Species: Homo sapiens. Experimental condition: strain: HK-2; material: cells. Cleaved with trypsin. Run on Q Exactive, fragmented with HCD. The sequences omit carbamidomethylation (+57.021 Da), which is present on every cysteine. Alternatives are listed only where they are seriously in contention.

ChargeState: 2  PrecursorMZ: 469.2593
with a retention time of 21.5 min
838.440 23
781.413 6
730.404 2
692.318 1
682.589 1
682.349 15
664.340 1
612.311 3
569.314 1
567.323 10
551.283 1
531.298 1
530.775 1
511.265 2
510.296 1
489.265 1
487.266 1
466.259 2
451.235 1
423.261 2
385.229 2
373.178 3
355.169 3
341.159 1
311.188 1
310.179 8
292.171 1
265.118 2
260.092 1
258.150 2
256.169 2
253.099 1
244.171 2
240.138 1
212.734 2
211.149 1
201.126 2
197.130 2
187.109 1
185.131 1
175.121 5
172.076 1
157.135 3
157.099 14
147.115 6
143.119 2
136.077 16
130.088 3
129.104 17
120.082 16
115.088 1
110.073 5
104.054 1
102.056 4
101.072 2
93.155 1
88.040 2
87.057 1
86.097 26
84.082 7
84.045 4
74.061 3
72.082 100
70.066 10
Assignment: VGVDGSLYK
Reliability: 99%
Mods: none; Chemical formula: C42H68N10O14; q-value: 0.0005; Organism: Homo sapiens; Precursor neutral mass: 936.504 Da; Stretches of unproven order: none
Peak identities: {"72.082": "V immonium", "84.082": "K-NH3 immonium", "86.097": "L/I immonium", "88.040": "D immonium", "129.104": "a2", "130.088": "y1-NH3", "136.077": "Y immonium", "147.115": "y1", "157.099": "b2", "201.126": "SL internal", "240.138": "GSL-H2O internal", "256.169": "b3", "258.150": "GSL internal", "260.092": "DGS internal", "292.171": "y2-H2O", "310.179": "y2", "373.178": "DGSL internal", "423.261": "y3", "510.296": "y4", "567.323": "y5", "664.340": "y6-H2O", "682.349": "y6", "781.413": "y7", "838.440": "y8"}